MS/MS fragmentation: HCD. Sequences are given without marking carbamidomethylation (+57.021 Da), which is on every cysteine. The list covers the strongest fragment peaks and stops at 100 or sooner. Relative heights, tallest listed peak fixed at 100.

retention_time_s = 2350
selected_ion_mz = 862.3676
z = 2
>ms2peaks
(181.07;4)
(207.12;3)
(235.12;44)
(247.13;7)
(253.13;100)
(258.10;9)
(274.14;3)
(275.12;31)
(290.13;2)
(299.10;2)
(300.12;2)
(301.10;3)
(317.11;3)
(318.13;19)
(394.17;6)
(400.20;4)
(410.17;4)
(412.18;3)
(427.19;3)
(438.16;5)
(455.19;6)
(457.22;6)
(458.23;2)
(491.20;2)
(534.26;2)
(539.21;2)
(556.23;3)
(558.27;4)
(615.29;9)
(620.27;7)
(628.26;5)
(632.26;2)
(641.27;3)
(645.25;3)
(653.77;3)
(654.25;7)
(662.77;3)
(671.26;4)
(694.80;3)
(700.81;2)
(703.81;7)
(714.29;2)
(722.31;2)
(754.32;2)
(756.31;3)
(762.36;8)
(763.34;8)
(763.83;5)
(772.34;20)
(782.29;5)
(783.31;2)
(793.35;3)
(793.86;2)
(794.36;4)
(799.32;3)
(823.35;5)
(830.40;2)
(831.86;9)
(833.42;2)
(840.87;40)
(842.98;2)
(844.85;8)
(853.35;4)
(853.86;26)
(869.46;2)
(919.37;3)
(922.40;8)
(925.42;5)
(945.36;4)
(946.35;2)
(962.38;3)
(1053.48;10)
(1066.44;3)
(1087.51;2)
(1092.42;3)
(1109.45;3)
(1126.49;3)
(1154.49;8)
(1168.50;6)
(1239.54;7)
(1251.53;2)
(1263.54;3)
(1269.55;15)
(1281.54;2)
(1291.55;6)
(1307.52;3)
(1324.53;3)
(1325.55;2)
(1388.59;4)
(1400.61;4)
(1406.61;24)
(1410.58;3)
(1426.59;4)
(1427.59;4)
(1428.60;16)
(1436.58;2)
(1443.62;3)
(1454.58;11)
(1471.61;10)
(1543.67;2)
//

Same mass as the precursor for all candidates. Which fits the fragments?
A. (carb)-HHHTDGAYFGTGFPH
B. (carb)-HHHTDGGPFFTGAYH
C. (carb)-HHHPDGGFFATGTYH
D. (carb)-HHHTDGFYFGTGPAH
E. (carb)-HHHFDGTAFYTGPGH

Chosen: A ((carb)-HHHTDGAYFGTGFPH).

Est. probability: 0.99
Fragment assignments:
ion	m/z
y2	253.13
y3	400.20
y4	457.22
y5	558.27
y6	615.29
y7	762.36
y8	925.42
y10	1053.48
y11	1168.50
y12	1269.55
y13	1406.61
y13++	703.81
y14	1543.67
y14++	772.34
b1	181.07
b2	318.13
b3	455.19
b4	556.23
b5	671.26
b7	799.32
b8	962.38
b9	1109.45
b12	1324.53
b12++	662.77
b13	1471.61
y2-H2O	235.12
y12-H2O	1251.53
y13-H2O	1388.59
y13-H2O++	694.80
y14-H2O++	763.34
b2-H2O	300.12
b12-H2O++	653.77
a2	290.13
a3	427.19
a13	1443.62
parent-NH3++	853.86
int HH-CO	247.13
int HH	275.12
int HHTD	491.20